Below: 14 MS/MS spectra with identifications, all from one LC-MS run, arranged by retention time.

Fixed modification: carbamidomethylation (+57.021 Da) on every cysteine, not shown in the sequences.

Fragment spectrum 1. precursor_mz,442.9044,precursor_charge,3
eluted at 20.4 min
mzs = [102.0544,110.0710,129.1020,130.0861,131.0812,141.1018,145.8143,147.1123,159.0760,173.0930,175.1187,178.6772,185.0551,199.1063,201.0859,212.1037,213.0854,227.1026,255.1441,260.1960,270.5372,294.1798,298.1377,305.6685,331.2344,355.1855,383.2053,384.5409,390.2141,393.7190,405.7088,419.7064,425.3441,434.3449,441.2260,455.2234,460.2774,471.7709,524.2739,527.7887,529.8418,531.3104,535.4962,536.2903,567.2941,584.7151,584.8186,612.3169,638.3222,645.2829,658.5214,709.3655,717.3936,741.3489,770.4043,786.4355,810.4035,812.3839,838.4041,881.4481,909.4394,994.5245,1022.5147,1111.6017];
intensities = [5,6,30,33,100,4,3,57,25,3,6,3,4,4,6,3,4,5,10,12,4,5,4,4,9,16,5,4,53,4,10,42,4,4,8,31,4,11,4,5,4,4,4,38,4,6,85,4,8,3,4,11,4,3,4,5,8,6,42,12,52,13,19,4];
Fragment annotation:
y1+ +K 147.1123
y2+ +I 260.1960
y3+ +A 331.2344
y4+ +E 460.2774
y5+ +A 531.3104
y8+ +PSA 786.4355
y8++ 393.7190
y9++ +R 471.7709
y10++ +E 536.2903
y11++ +P 584.8186
y11+++ 390.2141
b2+ +SA 159.0760
b6+ 638.3222
y1-H2O+ 129.1020
y1-NH3+ 130.0861
a2+ 131.0812
internal AE-CO 173.0930
internal PE-CO 199.1063
internal AE 201.0859
internal PE 227.1026
internal APE 298.1377
internal PER 383.2053
E immonium 102.0544
Likeliest peptide: SAPERPSAAEAIK
Assignment confidence: 0.98
Mods: none | Explained intensity: 57% | Bonds covered: 10 of 12

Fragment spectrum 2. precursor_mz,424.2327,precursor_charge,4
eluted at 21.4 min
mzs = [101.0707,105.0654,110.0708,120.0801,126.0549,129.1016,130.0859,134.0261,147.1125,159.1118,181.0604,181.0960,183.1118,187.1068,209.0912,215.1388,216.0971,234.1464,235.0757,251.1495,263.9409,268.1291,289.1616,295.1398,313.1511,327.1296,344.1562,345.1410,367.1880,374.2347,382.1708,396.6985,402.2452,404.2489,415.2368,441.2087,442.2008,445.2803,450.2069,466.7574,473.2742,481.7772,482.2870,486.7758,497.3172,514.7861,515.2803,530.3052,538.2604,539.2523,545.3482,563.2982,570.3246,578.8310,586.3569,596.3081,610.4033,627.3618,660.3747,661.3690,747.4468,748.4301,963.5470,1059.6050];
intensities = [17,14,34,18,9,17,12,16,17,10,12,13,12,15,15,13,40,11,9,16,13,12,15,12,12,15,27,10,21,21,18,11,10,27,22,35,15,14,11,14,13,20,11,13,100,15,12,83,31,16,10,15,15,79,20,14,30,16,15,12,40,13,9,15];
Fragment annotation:
y1+ +K 147.1125
y4+ +PRP 497.3172
y5+ +L 610.4033
y6++ +H 374.2347
y8++ +SQ 481.7772
y9+ +P 1059.6050
y9++ 530.3052
y10++ +P 578.8310
y11++ +P 627.3618
b2+ +SQ 216.0971
b3+ +Q 344.1562
b4+ +P 441.2087
b5+ +P 538.2604
y1-H2O+ 129.1016
y1-NH3+ 130.0859
y10-NH3++ 570.3246
b3-NH3+ 327.1296
internal HL 251.1495
internal PSQ-H2O 295.1398
internal PSQ 313.1511
internal PSQH 450.2069
Q immonium 101.0707
H immonium 110.0708
Likeliest peptide: SQQPPPPSQHLPRPK
Assignment confidence: 0.99
Mods: none | Explained intensity: 53% | Bonds covered: 10 of 14

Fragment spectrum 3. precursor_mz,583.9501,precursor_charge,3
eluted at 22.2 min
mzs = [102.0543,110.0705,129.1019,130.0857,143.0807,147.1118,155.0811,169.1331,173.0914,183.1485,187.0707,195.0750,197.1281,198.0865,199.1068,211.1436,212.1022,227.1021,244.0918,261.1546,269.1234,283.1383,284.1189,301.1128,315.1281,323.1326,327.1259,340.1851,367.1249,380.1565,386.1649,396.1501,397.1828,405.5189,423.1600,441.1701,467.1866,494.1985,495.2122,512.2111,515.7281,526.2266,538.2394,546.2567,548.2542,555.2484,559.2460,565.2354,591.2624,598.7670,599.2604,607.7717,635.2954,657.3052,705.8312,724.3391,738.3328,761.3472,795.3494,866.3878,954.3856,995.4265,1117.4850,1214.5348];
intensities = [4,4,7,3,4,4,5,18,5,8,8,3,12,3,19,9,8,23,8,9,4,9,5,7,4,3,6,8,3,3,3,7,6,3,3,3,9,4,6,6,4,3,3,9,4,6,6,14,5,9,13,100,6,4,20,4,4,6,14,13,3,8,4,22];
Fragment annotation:
y1+ +K 147.1118
y2+ +N 261.1546
y6+ 635.2954
y10++ 515.7281
y11+ +S 1117.4850
y11++ 559.2460
y12+ +P 1214.5348
y12++ 607.7717
y13++ +V 657.3052
y14++ +P 705.8312
y16+++ +PE 546.2567
b2+ +LP 211.1436
b3+ +E 340.1851
y1-H2O+ 129.1019
y1-NH3+ 130.0857
y12-H2O++ 598.7670
y12-NH3++ 599.2604
y15-H2O++ 761.3472
a2+ 183.1485
internal PV-CO 169.1331
internal GE 187.0707
internal PV 197.1281
internal PE-CO 199.1068
internal PE 227.1021
internal EN 244.0918
internal GEN 301.1128
E immonium 102.0543
H immonium 110.0705
Likeliest peptide: LPEPVPSGSNHSTGENK
Assignment confidence: 0.99
Mods: none | Explained intensity: 64% | Bonds covered: 10 of 16

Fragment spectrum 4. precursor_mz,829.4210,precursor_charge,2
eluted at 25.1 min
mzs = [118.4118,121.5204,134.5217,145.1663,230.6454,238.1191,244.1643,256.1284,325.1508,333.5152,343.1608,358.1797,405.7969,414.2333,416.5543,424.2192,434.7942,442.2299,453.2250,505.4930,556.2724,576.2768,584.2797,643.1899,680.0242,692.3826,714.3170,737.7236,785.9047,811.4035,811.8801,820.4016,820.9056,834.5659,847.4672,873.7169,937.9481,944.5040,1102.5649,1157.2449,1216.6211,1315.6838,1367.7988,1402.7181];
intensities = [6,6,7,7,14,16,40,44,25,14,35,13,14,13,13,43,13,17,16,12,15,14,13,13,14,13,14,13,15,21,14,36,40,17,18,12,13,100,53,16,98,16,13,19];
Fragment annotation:
y2+ +PK 244.1643
y9+ 944.5040
y11+ +GT 1102.5649
y12+ +N 1216.6211
y13+ +V 1315.6838
y14+ +S 1402.7181
y16++ +PA 785.9047
b3+ +SPA 256.1284
b4+ +S 343.1608
b5+ +V 442.2299
b6+ +N 556.2724
b9+ +GTP 811.4035
y4-H2O+ 414.2333
b3-H2O+ 238.1191
b4-H2O+ 325.1508
b5-H2O+ 424.2192
precursor-NH3++ 820.9056
Likeliest peptide: SPASVNGTPSSQLSTPK
Assignment confidence: 0.99
Mods: none | Explained intensity: 62% | Bonds covered: 8 of 16

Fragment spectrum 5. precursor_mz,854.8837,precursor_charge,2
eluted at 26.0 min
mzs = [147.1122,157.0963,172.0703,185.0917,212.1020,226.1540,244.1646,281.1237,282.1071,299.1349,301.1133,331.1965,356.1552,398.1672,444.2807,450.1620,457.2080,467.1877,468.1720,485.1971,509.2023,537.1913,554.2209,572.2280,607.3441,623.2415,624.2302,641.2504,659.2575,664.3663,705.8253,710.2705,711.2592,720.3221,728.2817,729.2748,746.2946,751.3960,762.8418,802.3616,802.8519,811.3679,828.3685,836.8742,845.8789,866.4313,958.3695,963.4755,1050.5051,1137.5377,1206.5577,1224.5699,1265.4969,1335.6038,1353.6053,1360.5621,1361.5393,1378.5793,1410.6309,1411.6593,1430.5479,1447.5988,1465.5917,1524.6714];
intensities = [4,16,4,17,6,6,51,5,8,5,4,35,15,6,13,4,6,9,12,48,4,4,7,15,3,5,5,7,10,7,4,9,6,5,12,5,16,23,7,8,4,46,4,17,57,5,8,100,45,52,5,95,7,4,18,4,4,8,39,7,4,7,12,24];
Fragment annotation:
y1+ +K 147.1122
y2+ +P 244.1646
y3+ +S 331.1965
y4+ +L 444.2807
y5+ +Y 607.3441
y6+ +G 664.3663
y7+ +S 751.3960
y8+ +D 866.4313
y9+ +P 963.4755
y10+ +S 1050.5051
y11+ +S 1137.5377
y12+ +S 1224.5699
y13+ +E 1353.6053
y14+ +G 1410.6309
y14++ 705.8253
y15+ +N 1524.6714
y15++ 762.8418
y16++ +P 811.3679
b2+ +SP 185.0917
b3+ +N 299.1349
b4+ +G 356.1552
b5+ +E 485.1971
b6+ +S 572.2280
b7+ +S 659.2575
b8+ +S 746.2946
b10+ +PD 958.3695
b13+ +SGY 1265.4969
b14+ +L 1378.5793
b15+ +S 1465.5917
y2-H2O+ 226.1540
y12-H2O+ 1206.5577
y13-H2O+ 1335.6038
y16-H2O++ 802.3616
y16-NH3++ 802.8519
b3-H2O+ 281.1237
b3-NH3+ 282.1071
b5-H2O+ 467.1877
b5-NH3+ 468.1720
b6-H2O+ 554.2209
b7-H2O+ 641.2504
b8-H2O+ 728.2817
b8-NH3+ 729.2748
b14-H2O+ 1360.5621
b14-NH3+ 1361.5393
b15-H2O+ 1447.5988
a2+ 157.0963
precursor-H2O++ 845.8789
internal NG 172.0703
internal PN 212.1020
internal NGE 301.1133
internal PNGE 398.1672
Likeliest peptide: SPNGESSSPDSGYLSPK
Assignment confidence: 0.99
Mods: none | Explained intensity: 92% | Bonds covered: 16 of 16

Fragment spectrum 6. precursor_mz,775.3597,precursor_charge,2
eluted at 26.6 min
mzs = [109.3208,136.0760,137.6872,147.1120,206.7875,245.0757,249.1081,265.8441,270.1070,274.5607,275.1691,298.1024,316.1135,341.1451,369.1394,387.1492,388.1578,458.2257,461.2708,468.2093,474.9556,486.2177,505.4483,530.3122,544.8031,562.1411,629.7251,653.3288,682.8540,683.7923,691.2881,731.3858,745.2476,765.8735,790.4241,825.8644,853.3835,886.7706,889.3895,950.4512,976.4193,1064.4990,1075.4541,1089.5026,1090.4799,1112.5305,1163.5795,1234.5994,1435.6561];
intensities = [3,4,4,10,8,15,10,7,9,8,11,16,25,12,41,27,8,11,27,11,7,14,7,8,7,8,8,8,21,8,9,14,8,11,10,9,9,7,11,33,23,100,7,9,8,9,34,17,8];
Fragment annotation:
y1+ +K 147.1120
y2+ +Q 275.1691
y4+ +SV 461.2708
y7+ +TDI 790.4241
y8+ +C 950.4512
y9+ +N 1064.4990
y10+ +V 1163.5795
y11+ +A 1234.5994
y12++ +A 653.3288
b2+ +ED 245.0757
b3+ +A 316.1135
b4+ +A 387.1492
b5+ +V 486.2177
b3-H2O+ 298.1024
b4-H2O+ 369.1394
b5-H2O+ 468.2093
a5+ 458.2257
Likeliest peptide: EDAAVNCTDISVQK
Assignment confidence: 0.99
Mods: only the fixed ones | Explained intensity: 59% | Bonds covered: 9 of 13

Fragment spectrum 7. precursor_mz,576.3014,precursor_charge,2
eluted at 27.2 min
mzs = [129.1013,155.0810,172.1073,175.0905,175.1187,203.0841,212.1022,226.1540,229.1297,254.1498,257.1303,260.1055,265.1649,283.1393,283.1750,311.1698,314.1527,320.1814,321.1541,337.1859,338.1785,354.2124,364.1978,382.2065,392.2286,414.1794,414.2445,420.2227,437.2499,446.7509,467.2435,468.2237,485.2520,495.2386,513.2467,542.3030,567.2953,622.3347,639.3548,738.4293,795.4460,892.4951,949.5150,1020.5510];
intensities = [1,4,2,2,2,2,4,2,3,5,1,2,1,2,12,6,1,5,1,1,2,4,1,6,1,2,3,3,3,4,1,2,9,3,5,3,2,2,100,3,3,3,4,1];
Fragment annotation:
y1+ +R 175.1187
y4+ +PAA 414.2445
y6+ +GA 542.3030
y7+ +P 639.3548
y7++ 320.1814
y8+ +V 738.4293
y9+ +G 795.4460
y10+ +P 892.4951
y10++ 446.7509
y11+ +G 949.5150
y12+ +A 1020.5510
b2+ +MA 203.0841
b3+ +G 260.1055
b5+ +PG 414.1794
b6+ +V 513.2467
y2-NH3+ 229.1297
y7-NH3+ 622.3347
b6-H2O+ 495.2386
a2+ 175.0905
a6+ 485.2520
precursor-H2O++ 567.2953
internal GP 155.0810
internal GPG 212.1022
internal PGV 254.1498
internal AGPG 283.1393
internal GPGV 311.1698
Likeliest peptide: MAGPGVPGAPAAR
Assignment confidence: 0.99
Mods: none | Explained intensity: 79% | Bonds covered: 9 of 12

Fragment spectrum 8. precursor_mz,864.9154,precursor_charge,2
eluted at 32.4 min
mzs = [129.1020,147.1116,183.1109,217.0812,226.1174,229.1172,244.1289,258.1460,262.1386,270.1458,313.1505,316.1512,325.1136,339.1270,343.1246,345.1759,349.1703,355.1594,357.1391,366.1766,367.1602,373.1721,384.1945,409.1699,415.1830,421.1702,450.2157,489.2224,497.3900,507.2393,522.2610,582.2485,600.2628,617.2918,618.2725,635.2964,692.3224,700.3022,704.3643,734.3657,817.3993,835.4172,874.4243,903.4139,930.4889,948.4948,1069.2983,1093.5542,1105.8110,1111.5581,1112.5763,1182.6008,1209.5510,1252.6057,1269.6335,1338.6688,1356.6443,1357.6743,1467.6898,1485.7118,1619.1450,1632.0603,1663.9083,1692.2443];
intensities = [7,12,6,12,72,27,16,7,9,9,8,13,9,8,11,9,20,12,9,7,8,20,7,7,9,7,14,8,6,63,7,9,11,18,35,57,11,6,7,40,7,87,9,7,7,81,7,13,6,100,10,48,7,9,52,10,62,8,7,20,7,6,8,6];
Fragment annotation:
y1+ +K 147.1116
y2+ +D 262.1386
y3+ +S 349.1703
y4+ +T 450.2157
y5+ +G 507.2393
y6+ +Q 635.2964
y7+ +V 734.3657
y8+ +T 835.4172
y9+ +L 948.4948
y10+ +Y 1111.5581
y11+ +A 1182.6008
y12+ +S 1269.6335
y13+ +S 1356.6443
y14+ +E 1485.7118
b3+ +GSV 244.1289
b4+ +E 373.1721
b7+ +SSA 618.2725
b15+ 1467.6898
y1-H2O+ 129.1020
y5-H2O+ 489.2224
y6-H2O+ 617.2918
y8-H2O+ 817.3993
y9-H2O+ 930.4889
y10-H2O+ 1093.5542
y12-NH3+ 1252.6057
y13-H2O+ 1338.6688
b3-H2O+ 226.1174
b4-H2O+ 355.1594
b7-H2O+ 600.2628
a4+ 345.1759
internal ES 217.0812
internal VE 229.1172
internal SVE 316.1512
internal SSAY 409.1699
Likeliest peptide: GSVESSAYLTVQGTSDK
Assignment confidence: 0.99
Mods: none | Explained intensity: 81% | Bonds covered: 14 of 16

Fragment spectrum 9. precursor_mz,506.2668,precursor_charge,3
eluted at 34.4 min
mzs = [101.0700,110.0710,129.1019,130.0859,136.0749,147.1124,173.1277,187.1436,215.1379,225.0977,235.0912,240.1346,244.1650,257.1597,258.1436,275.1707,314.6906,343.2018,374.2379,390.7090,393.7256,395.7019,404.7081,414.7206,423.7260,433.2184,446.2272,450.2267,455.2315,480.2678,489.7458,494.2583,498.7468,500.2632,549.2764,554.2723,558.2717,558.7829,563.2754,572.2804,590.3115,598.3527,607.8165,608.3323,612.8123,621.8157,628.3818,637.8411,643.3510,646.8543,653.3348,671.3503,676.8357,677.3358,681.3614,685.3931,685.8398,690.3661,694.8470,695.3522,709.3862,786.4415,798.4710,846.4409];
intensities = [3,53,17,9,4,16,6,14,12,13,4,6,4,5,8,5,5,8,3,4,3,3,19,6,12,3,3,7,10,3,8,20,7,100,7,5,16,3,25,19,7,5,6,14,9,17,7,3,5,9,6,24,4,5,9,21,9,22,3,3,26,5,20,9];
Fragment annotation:
y1+ +K 147.1124
y2+ +Q 275.1707
y3+ +V 374.2379
y5+ +SF 608.3323
y6+ +T 709.3862
y7+ +H 846.4409
y7++ 423.7260
y8++ +L 480.2678
y10++ +GY 590.3115
y11++ +L 646.8543
y12++ +S 690.3661
b2+ +HS 225.0977
b6+ 671.3503
b7++ +H 404.7081
b8++ +T 455.2315
b9++ +S 498.7468
b10++ +F 572.2804
b11++ +V 621.8157
b12++ +Q 685.8398
y1-H2O+ 129.1019
y1-NH3+ 130.0859
y2-H2O+ 257.1597
y2-NH3+ 258.1436
y7-H2O++ 414.7206
y11-H2O++ 637.8411
y12-H2O++ 681.3614
b6-H2O+ 653.3348
b7-H2O++ 395.7019
b8-H2O++ 446.2272
b9-H2O++ 489.7458
b10-H2O++ 563.2754
b11-H2O++ 612.8123
b12-H2O++ 676.8357
b12-NH3++ 677.3358
a6+ 643.3510
precursor-H2O+++ 500.2632
Q immonium 101.0700
H immonium 110.0710
Y immonium 136.0749
Likeliest peptide: HSLGYLHTSFVQK
Assignment confidence: 0.99
Mods: none | Explained intensity: 73% | Bonds covered: 11 of 12

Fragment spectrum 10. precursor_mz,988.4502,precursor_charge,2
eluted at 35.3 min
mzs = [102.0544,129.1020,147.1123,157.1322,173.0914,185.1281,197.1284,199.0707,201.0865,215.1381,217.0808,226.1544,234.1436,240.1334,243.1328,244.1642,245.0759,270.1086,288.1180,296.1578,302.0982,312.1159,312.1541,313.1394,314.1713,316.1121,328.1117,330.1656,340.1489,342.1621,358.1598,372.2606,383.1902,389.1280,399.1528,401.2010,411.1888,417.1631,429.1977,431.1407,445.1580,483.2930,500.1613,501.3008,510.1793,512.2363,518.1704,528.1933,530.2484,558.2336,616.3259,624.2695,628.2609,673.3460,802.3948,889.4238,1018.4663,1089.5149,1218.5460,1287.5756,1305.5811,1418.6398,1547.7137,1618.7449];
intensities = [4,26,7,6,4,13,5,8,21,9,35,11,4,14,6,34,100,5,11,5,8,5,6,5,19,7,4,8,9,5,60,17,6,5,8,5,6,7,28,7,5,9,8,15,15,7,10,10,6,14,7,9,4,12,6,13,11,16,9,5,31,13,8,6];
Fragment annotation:
y1+ +K 147.1123
y2+ +P 244.1642
y3+ +K 372.2606
y4+ +E 501.3008
y5+ +D 616.3259
y6+ +G 673.3460
y7+ +E 802.3948
y8+ +S 889.4238
y9+ +E 1018.4663
y10+ +A 1089.5149
y11+ +E 1218.5460
y12+ +S 1305.5811
y13+ +L 1418.6398
y14+ +E 1547.7137
y15+ +A 1618.7449
b2+ +DE 245.0759
b3+ +L 358.1598
b4+ +A 429.1977
b5+ +E 558.2336
y1-H2O+ 129.1020
y2-H2O+ 226.1544
y4-H2O+ 483.2930
y12-H2O+ 1287.5756
b3-H2O+ 340.1489
b4-H2O+ 411.1888
a2+ 217.0808
a3+ 330.1656
a4+ 401.2010
a5+ 530.2484
internal LA-CO 157.1322
internal AE-CO 173.0914
internal LA 185.1281
internal AE 201.0865
internal EL-CO 215.1381
internal EL 243.1328
internal SEA-H2O 270.1086
internal SEA 288.1180
internal ELA-H2O 296.1578
internal EGD 302.0982
internal ELA 314.1713
internal SEGD 389.1280
internal SEAE 417.1631
internal EGDE 431.1407
E immonium 102.0544
Likeliest peptide: DELAELSEAESEGDEKPK
Assignment confidence: 0.99
Mods: none | Explained intensity: 82% | Bonds covered: 16 of 17

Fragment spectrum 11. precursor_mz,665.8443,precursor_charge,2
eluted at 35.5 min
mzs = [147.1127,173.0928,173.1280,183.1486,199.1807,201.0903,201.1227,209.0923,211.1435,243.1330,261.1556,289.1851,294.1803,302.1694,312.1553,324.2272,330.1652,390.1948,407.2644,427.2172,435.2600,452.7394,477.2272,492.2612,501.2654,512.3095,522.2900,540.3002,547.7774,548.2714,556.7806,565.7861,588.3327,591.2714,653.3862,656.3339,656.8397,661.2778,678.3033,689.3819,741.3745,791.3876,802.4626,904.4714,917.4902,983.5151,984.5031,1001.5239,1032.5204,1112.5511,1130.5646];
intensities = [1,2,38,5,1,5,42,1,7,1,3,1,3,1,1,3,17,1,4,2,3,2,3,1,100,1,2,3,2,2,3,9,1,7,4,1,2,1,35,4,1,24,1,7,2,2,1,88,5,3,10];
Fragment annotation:
y1+ +K 147.1127
y3+ +GG 261.1556
y4+ +E 390.1948
y5+ +S 477.2272
y6+ +N 591.2714
y7+ +S 678.3033
y8+ +L 791.3876
y9+ +L 904.4714
y9++ 452.7394
y10+ +P 1001.5239
y10++ 501.2654
y11+ +E 1130.5646
y11++ 565.7861
b2+ +SL 201.1227
b3+ +E 330.1652
b4+ +P 427.2172
b5+ +L 540.3002
b6+ +L 653.3862
y7-NH3+ 661.2778
y10-H2O+ 983.5151
y10-NH3+ 984.5031
y10-H2O++ 492.2612
y11-H2O+ 1112.5511
y11-H2O++ 556.7806
b3-H2O+ 312.1553
b5-H2O+ 522.2900
a2+ 173.1280
a3+ 302.1694
a5+ 512.3095
precursor-H2O++ 656.8397
internal PL-CO 183.1486
internal PL 211.1435
internal LE 243.1330
internal PLL 324.2272
Likeliest peptide: SLEPLLSNSEGGK
Assignment confidence: 0.99
Mods: none | Explained intensity: 92% | Bonds covered: 10 of 12

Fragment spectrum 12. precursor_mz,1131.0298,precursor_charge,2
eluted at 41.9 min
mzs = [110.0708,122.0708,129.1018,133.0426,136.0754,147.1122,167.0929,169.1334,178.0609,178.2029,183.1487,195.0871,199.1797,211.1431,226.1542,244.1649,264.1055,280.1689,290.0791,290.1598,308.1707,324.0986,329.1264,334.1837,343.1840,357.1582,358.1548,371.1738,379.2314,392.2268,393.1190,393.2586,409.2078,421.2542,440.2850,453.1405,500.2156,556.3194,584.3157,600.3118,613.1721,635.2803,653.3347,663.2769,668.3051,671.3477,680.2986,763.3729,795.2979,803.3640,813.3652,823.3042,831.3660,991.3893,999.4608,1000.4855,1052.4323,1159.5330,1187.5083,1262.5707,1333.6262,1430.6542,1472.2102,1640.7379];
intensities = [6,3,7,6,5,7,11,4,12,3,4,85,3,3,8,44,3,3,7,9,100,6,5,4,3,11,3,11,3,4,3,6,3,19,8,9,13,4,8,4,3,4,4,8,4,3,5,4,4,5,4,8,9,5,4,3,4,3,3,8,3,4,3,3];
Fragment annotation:
y1+ +K 147.1122
y2+ +P 244.1649
y4+ +PV 440.2850
y5+ +C 600.3118
y6+ +Y 763.3729
y8+ +CE 1052.4323
y10+ +PL 1262.5707
y11+ +A 1333.6262
y12+ +P 1430.6542
b2+ +GH 195.0871
b3+ +L 308.1707
b4+ +L 421.2542
b5+ +Y 584.3157
b6+ +S 671.3477
b7+ +C 831.3660
b9+ +PA 999.4608
y1-H2O+ 129.1018
y2-H2O+ 226.1542
b3-H2O+ 290.1598
b6-H2O+ 653.3347
b7-H2O+ 813.3652
a2+ 167.0929
a4+ 393.2586
a5+ 556.3194
internal PL-CO 183.1487
internal PL 211.1431
internal CE 290.0791
internal YC 324.0986
internal CPA 329.1264
internal CPV 357.1582
internal PLC 371.1738
internal PAPL 379.2314
internal CEY 453.1405
internal PLCE 500.2156
internal CEYC 613.1721
internal PLCEY 663.2769
internal PAPLCE 668.3051
internal PLCEYC 823.3042
H immonium 110.0708
C(cam) immonium 133.0426
Y immonium 136.0754
Likeliest peptide: GHLLYSCPAPLCEYCPVPK
Assignment confidence: 0.99
Mods: only the fixed ones | Explained intensity: 85% | Bonds covered: 14 of 18

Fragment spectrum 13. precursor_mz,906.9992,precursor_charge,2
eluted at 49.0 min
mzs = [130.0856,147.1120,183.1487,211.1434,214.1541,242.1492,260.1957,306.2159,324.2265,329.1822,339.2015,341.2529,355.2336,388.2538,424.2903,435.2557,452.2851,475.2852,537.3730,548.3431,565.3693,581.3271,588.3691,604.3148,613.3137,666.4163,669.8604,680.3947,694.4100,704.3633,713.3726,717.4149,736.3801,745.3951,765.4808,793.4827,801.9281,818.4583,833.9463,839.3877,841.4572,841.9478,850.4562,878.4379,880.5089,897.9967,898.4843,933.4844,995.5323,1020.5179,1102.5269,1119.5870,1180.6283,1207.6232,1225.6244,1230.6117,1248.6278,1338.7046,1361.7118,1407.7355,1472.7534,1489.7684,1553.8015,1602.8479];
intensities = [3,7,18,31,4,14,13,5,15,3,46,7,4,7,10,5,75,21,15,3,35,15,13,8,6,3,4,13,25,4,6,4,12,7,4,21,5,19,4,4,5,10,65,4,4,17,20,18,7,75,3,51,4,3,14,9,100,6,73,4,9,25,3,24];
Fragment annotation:
y1+ +K 147.1120
y2+ +I 260.1957
y3+ +Q 388.2538
y4+ +S 475.2852
y5+ +L 588.3691
y6+ +E 717.4149
y7+ +T 818.4583
y8+ +D 933.4844
y9+ +S 1020.5179
y10+ +V 1119.5870
y11+ +E 1248.6278
y12+ +I 1361.7118
y13+ +Q 1489.7684
y13++ 745.3951
y14+ +L 1602.8479
y14++ 801.9281
y15++ +P 850.4562
b2+ +LP 211.1434
b3+ +L 324.2265
b4+ +Q 452.2851
b5+ +I 565.3693
b6+ +E 694.4100
b7+ +V 793.4827
b8+ +S 880.5089
b9+ +D 995.5323
b11+ +TE 1225.6244
b12+ +L 1338.7046
b14+ +SQ 1553.8015
y1-NH3+ 130.0856
y11-H2O+ 1230.6117
y13-NH3+ 1472.7534
y13-H2O++ 736.3801
y15-H2O++ 841.4572
y15-NH3++ 841.9478
b3-H2O+ 306.2159
b4-NH3+ 435.2557
b5-NH3+ 548.3431
b11-H2O+ 1207.6232
b13-H2O+ 1407.7355
a2+ 183.1487
a4+ 424.2903
a5+ 537.3730
a6+ 666.4163
a7+ 765.4808
precursor-H2O++ 897.9967
precursor-NH3++ 898.4843
internal LQ-CO 214.1541
internal LQ 242.1492
internal LSQ 329.1822
internal PLQ 339.2015
internal LQI 355.2336
internal PLQIE 581.3271
internal PLQIEV 680.3947
Likeliest peptide: LPLQIEVSDTELSQIK
Assignment confidence: 0.99
Mods: none | Explained intensity: 95% | Bonds covered: 15 of 15

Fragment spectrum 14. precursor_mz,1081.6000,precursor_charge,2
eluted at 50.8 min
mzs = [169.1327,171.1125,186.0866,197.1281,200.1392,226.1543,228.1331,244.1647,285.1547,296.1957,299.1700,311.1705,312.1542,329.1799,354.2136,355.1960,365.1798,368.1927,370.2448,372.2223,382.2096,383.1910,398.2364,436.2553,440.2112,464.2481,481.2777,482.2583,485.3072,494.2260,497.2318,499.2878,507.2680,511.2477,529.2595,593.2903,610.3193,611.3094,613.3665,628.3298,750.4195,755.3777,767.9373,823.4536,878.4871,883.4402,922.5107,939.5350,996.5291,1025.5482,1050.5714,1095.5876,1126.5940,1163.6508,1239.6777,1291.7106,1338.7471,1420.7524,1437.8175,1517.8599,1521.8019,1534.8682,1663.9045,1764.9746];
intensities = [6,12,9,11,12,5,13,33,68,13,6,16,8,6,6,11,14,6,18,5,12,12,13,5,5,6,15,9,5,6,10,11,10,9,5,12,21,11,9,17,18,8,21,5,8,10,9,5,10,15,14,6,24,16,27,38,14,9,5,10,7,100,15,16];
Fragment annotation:
y2+ +PK 244.1647
y3+ +Q 372.2223
y4+ +L 485.3072
y5+ +Q 613.3665
y6+ +H 750.4195
y7+ +Q 878.4871
y8+ +F 1025.5482
y9+ +T 1126.5940
y10+ +L 1239.6777
y11+ +V 1338.7471
y12+ +V 1437.8175
y13+ +P 1534.8682
y13++ 767.9373
y14+ +E 1663.9045
y15+ +T 1764.9746
y16++ +L 939.5350
b2+ +VA 171.1125
b3+ +N 285.1547
b4+ +L 398.2364
b5+ +T 499.2878
b6+ +E 628.3298
y2-H2O+ 226.1543
y3-H2O+ 354.2136
y3-NH3+ 355.1960
y13-NH3+ 1517.8599
y14-H2O++ 823.4536
b5-H2O+ 481.2777
b5-NH3+ 482.2583
b6-H2O+ 610.3193
b6-NH3+ 611.3094
a4+ 370.2448
internal PV-CO 169.1327
internal AN 186.0866
internal PV 197.1281
internal NL-CO 200.1392
internal NL 228.1331
internal PVV 296.1957
internal ANL 299.1700
internal NLT-H2O 311.1705
internal NLT 329.1799
internal QHQL 507.2680
Likeliest peptide: VANLTEPVVLTFQHQLQPK
Assignment confidence: 0.99
Mods: none | Explained intensity: 74% | Bonds covered: 16 of 18

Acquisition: Conditions of this sample: run type: standard. Precursors were fragmented using HCD. No biological sample was used; the peptides were synthesised.